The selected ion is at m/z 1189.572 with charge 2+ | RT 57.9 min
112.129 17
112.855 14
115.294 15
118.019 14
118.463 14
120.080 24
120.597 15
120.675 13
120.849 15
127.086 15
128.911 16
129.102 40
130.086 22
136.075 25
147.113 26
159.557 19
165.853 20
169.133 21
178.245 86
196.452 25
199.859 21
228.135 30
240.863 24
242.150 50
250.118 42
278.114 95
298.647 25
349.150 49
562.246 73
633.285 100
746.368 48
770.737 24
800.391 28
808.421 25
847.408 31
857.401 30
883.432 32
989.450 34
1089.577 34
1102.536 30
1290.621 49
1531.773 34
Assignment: NYAEAANLLQSTLDQLAGNDEK, probable
Mods: none; Backbone bonds with an ion: 10 of 21; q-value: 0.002; Precursor neutral mass: 2377.129 Da
Labelled peaks:
mz,ion
633.285,y6
278.114,b2
562.246,y5
242.150,LQ internal
1290.621,y12
349.150,b3
746.368,y7
250.118,a2
129.102,y1-H2O
989.450,y9
1531.773,y14
847.408,b8
1102.536,y10
857.401,y8-NH3
228.135,NL internal
147.113,y1
136.075,imm Y
130.086,y1-NH3

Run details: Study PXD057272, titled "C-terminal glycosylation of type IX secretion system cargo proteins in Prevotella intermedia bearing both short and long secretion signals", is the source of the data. The sample under study is from Prevotella intermedia ATCC 25611 = DSM 20706. Digestion was done with trypsin. MS instrument: Orbitrap Fusion Lumos.